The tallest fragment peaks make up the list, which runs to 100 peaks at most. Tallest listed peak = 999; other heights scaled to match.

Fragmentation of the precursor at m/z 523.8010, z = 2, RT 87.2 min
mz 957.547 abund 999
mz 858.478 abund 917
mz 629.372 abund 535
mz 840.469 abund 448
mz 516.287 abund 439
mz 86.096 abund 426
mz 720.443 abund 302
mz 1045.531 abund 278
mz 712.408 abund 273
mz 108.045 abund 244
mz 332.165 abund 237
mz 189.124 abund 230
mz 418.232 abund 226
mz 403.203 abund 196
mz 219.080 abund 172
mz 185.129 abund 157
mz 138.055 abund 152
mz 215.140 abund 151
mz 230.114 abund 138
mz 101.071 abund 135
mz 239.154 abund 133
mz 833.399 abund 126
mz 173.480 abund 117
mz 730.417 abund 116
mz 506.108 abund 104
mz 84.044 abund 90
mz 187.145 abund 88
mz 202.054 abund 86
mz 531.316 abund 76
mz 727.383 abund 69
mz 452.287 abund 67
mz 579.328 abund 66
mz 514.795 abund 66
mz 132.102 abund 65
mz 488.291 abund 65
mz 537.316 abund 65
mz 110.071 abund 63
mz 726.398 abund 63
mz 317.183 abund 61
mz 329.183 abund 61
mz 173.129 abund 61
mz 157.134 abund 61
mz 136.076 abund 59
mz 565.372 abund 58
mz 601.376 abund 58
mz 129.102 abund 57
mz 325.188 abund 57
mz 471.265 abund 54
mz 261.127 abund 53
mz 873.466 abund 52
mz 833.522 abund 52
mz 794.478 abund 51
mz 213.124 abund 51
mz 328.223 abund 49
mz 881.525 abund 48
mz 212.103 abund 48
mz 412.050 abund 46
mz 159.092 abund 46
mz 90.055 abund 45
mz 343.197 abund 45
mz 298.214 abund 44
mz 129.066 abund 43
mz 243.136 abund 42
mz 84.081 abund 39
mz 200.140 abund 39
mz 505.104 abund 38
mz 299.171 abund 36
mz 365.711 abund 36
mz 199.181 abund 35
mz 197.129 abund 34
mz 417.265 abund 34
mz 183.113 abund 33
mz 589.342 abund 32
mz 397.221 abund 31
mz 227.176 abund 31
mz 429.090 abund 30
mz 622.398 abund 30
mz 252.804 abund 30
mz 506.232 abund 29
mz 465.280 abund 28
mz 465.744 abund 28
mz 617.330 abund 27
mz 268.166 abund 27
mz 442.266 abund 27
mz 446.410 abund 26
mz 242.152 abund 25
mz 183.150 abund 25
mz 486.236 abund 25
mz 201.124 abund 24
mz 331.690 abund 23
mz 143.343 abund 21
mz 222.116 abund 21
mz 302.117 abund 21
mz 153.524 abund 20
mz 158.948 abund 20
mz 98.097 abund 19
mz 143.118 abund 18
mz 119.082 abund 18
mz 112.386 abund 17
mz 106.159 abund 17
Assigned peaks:
m/z 84.044: Imm-Q-NH3
m/z 86.096: Imm-L/I
m/z 90.055: y1
m/z 101.071: Imm-Q
m/z 157.134: internal LA-CO
m/z 185.129: internal LA
m/z 187.145: internal LT-CO
m/z 189.124: y2
m/z 197.129: internal LT-H2O
m/z 199.181: internal LL-CO
m/z 212.103: internal TQ-H2O
m/z 215.140: internal LT
m/z 219.080: b2
m/z 227.176: internal LL
m/z 230.114: internal TQ
m/z 261.127: internal M[+15.9949]L
m/z 268.166: b3-CH4SO
m/z 298.214: internal LAL
m/z 299.171: y3-H2O
m/z 317.183: y3
m/z 325.188: internal LTQ-H2O
m/z 328.223: internal LLT
m/z 329.183: internal TQV
m/z 332.165: b3
m/z 343.197: internal LTQ
m/z 403.203: b4
m/z 418.232: y4
m/z 442.266: internal LTQV
m/z 452.287: b5-CH4SO
m/z 488.291: a5
m/z 514.795: p-H2O++
m/z 516.287: b5
m/z 531.316: y5
m/z 565.372: b6-CH4SO
m/z 601.376: a6
m/z 629.372: b6
m/z 712.408: b7-H2O
m/z 730.417: b7
m/z 794.478: b8-CH4SO
m/z 840.469: b8-H2O
m/z 858.478: b8
m/z 957.547: b9
Interpretation: AM[+15.9949]LALLTQVA [0.99]
Mods: oxidation on M2 | Molecular formula: C46H83N11O14S | Theoretical neutral mass: 1045.5842 Da | Intensity explained: 68% | Backbone bonds with an ion: 8 of 9 | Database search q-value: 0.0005 | Source protein: Beta-hexosaminidase subunit beta (HEXB, P07686) | Location: 25-34 | Order not shown by the fragments: A1-M2

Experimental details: Organism of origin: Homo sapiens. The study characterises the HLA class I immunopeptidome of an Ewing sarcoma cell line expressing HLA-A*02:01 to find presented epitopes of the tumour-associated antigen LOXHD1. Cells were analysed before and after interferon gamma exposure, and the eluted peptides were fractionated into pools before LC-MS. Sample conditions: run type: fraction series; strain: SK-N-MC expressing HLA-A*02:01; material: cells; health: Ewing sarcoma; treatment: untreated; extract: HLA class I peptides (bb7.2 immunoprecipitation); fraction: 8. The peptides were measured without protease digestion. MS used: Orbitrap Fusion.